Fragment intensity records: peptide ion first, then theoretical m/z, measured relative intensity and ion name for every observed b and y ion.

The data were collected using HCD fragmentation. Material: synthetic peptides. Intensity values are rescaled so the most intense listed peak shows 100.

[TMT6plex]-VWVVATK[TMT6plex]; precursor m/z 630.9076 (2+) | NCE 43
329.239 100 b1+
376.276 35 y1+
477.323 36 y2+
515.318 70 b2+
548.361 51 y3+
614.386 47 b3+
647.429 38 y4+
713.455 26 b4+
746.497 17 y5+
784.492 11 b5+
885.540 2 b6+
932.577 18 y6+

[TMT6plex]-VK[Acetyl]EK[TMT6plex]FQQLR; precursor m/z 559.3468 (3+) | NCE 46
175.119 100 y1+
250.176 7 b2++
288.203 13 y2+
314.697 3 b3++
329.239 38 b1+
416.262 14 y3+
493.326 68 b4++
499.344 30 b2+
524.827 8 y6++
544.320 12 y4+
566.860 27 b5++
589.348 4 y7++
628.387 28 b3+
630.889 20 b6++
674.401 14 y8++
691.389 14 y5+
694.919 8 b7++
751.461 8 b8++
1048.646 3 y6+
1177.689 3 y7+

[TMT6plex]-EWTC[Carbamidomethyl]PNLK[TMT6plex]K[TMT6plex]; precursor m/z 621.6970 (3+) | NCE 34
359.213 94 b1+
367.270 18 y2++
376.276 59 y1+
423.812 24 y3++
529.360 100 y5++
545.292 35 b2+
609.376 59 y6++
646.340 29 b3+
659.899 65 y7++
733.534 18 y2+
744.408 35 b8++
752.939 94 y8++
806.370 35 b4+
1017.466 12 b6+
1057.713 24 y5+

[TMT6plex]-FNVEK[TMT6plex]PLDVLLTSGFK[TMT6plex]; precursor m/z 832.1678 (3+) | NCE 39
376.276 24 y1+
377.239 5 b1+
491.282 6 b2+
523.344 10 y2+
538.829 23 b5++
580.366 13 y3+
587.355 3 b6++
590.350 5 b3+
643.897 6 b7++
667.398 21 y4+
701.411 100 b8++
719.393 11 b4+
750.945 29 b9++
768.445 31 y5+
807.487 40 b10++
864.029 11 b11++
881.529 18 y6+
888.555 6 y12++
914.553 5 b12++
994.613 10 y7+
1059.632 5 y15++
1060.114 5 b15++
1076.651 3 b5+
1093.682 10 y8+
1418.846 6 y11+

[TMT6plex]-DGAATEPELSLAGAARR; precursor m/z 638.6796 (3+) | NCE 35
175.119 57 y1+
201.632 1 y3++
237.151 1 y4++
265.662 7 y5++
301.180 10 y6++
331.220 2 y2+
345.197 19 b1+
357.722 10 y7++
401.238 14 y8++
402.257 2 y3+
457.780 35 y9++
473.256 25 b3+
522.301 3 y10++
530.316 20 y5+
544.293 41 b4+
570.828 74 y11++
601.353 26 y6+
635.349 3 y12++
645.341 44 b5+
685.873 3 y13++
714.437 8 y7+
721.392 4 y14++
756.910 2 y15++
774.383 100 b6+
785.421 23 y16++
801.469 16 y8+
870.460 10 b16++
871.436 4 b7+
914.553 5 y9+
1000.478 26 b8+
1043.596 2 y10+
1113.562 3 b9+
1140.648 5 y11+
1200.595 2 b10+

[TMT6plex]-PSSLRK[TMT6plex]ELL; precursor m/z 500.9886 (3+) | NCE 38
132.102 100 y1+
245.186 62 y2+
385.740 71 b5++
414.255 90 b2+
544.355 48 y7++
587.871 81 y8++
614.371 95 b4+
731.486 81 y4+
770.472 24 b5+

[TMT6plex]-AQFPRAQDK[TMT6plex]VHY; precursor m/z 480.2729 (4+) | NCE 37
182.081 8 y1+
301.207 8 b1+
319.140 23 y2+
388.237 1 y4++
415.248 6 b5++
429.266 32 b2+
450.766 2 b6++
500.961 92 b9+++
514.796 8 b7++
533.984 62 b10+++
572.309 100 b8++
576.334 18 b3+
579.670 10 b11+++
671.875 10 y9++
673.387 12 b4+
745.409 2 y10++
750.938 3 b9++
809.439 2 y11++
1143.611 2 b8+

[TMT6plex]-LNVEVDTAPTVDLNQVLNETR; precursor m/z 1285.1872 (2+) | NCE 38
175.119 20 y1+
276.167 35 y2+
343.254 67 b1+
405.209 6 y3+
457.297 100 b2+
519.252 12 y4+
556.366 47 b3+
632.336 14 y5+
685.408 99 b4+
731.405 8 y6+
784.477 30 b5+
859.463 5 y7+
899.504 76 b6+
973.506 7 y8+
1000.551 29 b7+
1071.588 38 b8+
1086.590 55 y9+
1201.617 9 y10+
1269.689 3 b10+
1300.686 3 y11+
1368.757 2 b11+
1401.733 2 y12+
1483.784 5 b12+
1498.786 26 y13+
1569.823 7 y14+
1670.871 13 y15+
1785.898 4 y16+
1884.966 2 y17+

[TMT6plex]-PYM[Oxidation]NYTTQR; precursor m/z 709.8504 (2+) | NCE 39
175.119 100 y1+
303.178 18 y2+
404.225 21 y3+
490.286 44 b2+
505.273 13 y4+
637.322 11 b3+
668.336 15 y5+
751.365 14 b4+
782.379 26 y6+
914.428 8 b5+
1015.476 5 b6+

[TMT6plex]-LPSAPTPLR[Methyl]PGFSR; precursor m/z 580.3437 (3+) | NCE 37
175.119 16 y1+
262.151 1 y2+
282.150 4 y5++
343.254 44 b1+
466.241 2 y4+
472.277 3 y8++
527.339 9 b3+
563.294 33 y5+
571.327 9 y10++
588.869 2 b9++
598.376 38 b4+
606.846 3 y11++
650.362 4 y12++
698.888 100 y13++
782.956 8 b13++
796.477 10 b6+
1006.613 2 b8+

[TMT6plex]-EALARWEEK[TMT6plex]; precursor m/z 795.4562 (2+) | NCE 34
359.213 26 b1+
376.276 54 y1+
430.250 22 b2+
488.774 2 y5++
505.318 33 y2+
524.293 3 y6++
543.334 19 b3+
580.835 5 y7++
607.822 16 b8++
614.371 14 b4+
616.353 100 y8++
634.361 13 y3+
770.472 18 b5+
820.440 30 y4+
956.552 3 b6+
976.541 3 y5+
1047.578 4 y6+
1085.594 18 b7+
1160.662 4 y7+
1214.637 14 b8+
1231.700 8 y8+

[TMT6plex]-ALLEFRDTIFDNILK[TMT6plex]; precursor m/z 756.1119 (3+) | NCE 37
301.207 25 b1+
376.276 50 y1+
414.291 19 b2+
480.297 8 b6++
489.360 50 y2+
489.795 4 y6++
527.375 19 b3+
537.811 20 b7++
588.335 7 b8++
602.444 12 y3+
644.877 7 b9++
656.418 48 b4+
716.487 69 y4+
732.425 3 y10++
775.924 100 b11++
803.486 9 b5+
805.959 47 y11++
831.514 17 y5+
832.946 35 b12++
870.480 4 y12++
889.488 15 b13++
927.022 8 y13++
946.030 9 b14++
978.582 19 y6+
983.564 11 y14++
1074.615 2 b7+
1091.666 3 y7+
1175.662 2 b8+
1192.714 6 y8+
1288.746 2 b9+
1307.741 4 y9+
1435.815 1 b10+
1550.842 4 b11+
1664.885 2 b12+

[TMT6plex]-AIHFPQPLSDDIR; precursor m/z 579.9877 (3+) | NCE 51
175.119 35 y1+
276.179 10 b3++
288.203 68 y2+
301.207 100 b1+
403.230 7 y3+
414.291 100 b2+
551.350 33 b3+
605.289 3 y5+
698.419 2 b4+
718.373 3 y6+
815.426 8 y7+